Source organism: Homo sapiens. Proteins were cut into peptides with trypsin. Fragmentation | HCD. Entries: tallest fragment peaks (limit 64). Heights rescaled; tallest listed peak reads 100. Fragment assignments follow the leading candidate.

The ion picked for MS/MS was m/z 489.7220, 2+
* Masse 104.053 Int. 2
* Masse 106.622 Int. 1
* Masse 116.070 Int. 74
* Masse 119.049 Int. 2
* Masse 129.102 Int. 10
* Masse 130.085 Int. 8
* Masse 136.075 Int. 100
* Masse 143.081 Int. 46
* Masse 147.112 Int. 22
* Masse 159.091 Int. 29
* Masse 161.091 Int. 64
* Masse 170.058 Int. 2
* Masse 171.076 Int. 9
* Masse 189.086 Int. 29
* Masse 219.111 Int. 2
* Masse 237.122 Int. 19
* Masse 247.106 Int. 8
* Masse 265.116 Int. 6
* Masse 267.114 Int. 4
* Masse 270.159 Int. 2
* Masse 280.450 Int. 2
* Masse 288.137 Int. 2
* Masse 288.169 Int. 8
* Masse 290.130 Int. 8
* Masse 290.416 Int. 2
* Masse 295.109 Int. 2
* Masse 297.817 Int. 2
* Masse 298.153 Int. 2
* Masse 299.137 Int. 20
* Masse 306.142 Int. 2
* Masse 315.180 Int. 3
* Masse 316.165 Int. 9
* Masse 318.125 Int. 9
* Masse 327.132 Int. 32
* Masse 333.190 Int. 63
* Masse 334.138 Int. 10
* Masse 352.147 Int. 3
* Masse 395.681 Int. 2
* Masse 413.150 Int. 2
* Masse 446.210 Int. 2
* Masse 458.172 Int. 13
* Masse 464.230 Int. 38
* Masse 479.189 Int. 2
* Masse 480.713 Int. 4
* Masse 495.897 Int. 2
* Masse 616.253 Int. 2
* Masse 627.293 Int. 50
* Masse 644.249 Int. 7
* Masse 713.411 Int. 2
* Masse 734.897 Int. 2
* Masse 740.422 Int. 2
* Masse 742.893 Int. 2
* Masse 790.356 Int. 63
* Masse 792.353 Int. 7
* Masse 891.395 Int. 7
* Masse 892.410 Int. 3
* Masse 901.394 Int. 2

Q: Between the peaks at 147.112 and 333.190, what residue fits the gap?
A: Subtraction gives 186.078, which matches the residue mass of tryptophan (W) (186.079).

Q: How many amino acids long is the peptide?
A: Peptide length = 7 residues.

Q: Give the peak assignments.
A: y1 +K (147.112), y2 +W (333.190), y3 +M (464.230), y4 +Y (627.293), y5 +Y (790.356), y5(2+) (395.681), y6 +T (891.395), b2 +ST (189.086), b3 +Y (352.147), y1-H2O (129.102), y1-NH3 (130.085), y2-H2O (315.180), y2-NH3 (316.165), b2-H2O (171.076), b3-H2O (334.138), a2 (161.091), precursor-H2O(2+) (480.713), int(TY-CO) (237.122), int(TY-H2O) (247.106), int(TY) (265.116), int(YM-CO) (267.114), int(MW-CO) (290.130), int(YM) (295.109), int(YY-CO) (299.137), int(MW) (318.125), int(YY) (327.132), int(YYM) (458.172), int(YYMW) (644.249), M immonium (104.053), Y immonium (136.075), W immonium (159.091)

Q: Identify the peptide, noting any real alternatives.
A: STYYMWK (prob. 99%)

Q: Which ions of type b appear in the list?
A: b2 and b3.

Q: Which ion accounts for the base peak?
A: m/z 136.075 corresponds to Y immonium, i.e. the immonium ion of tyrosine.